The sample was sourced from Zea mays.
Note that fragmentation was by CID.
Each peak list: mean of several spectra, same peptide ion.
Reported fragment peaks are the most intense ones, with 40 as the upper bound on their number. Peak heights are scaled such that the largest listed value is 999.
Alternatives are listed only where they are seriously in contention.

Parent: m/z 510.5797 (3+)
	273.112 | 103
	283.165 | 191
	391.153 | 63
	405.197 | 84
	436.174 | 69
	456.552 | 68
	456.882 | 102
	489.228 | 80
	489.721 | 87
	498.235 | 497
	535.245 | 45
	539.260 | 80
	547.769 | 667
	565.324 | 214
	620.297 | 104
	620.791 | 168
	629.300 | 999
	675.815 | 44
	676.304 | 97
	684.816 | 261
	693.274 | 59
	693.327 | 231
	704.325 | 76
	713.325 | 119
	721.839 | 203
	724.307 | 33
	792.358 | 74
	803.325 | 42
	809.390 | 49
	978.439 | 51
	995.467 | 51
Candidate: SGQYVWEDHRPR
Conf.: firm, 99%
Modified residues: none; Intensity explained: 85%; Bond coverage: 7 of 11
Fragment matches:
	273.112 | 103 b(3)
	283.165 | 191 y(4)++
	391.153 | 63 unassigned
	405.197 | 84 y(6)++
	436.174 | 69 b(4)
	456.552 | 68 unassigned
	456.882 | 102 unassigned
	489.228 | 80 y(7)-H2O++
	489.721 | 87 y(7)-NH3++
	498.235 | 497 y(7)++
	535.245 | 45 b(5)
	539.260 | 80 y(8)-NH3++
	547.769 | 667 y(8)++
	565.324 | 214 y(4)
	620.297 | 104 y(9)-H2O++
	620.791 | 168 unassigned
	629.300 | 999 y(9)++
	675.815 | 44 unassigned
	676.304 | 97 unassigned
	684.816 | 261 y(10)-NH3++
	693.274 | 59 unassigned
	693.327 | 231 y(10)++
	704.325 | 76 unassigned
	713.325 | 119 y(11)-NH3++
	721.839 | 203 y(11)++
	724.307 | 33 unassigned
	792.358 | 74 y(6)-NH3
	803.325 | 42 unassigned
	809.390 | 49 y(6)
	978.439 | 51 y(7)-NH3
	995.467 | 51 y(7)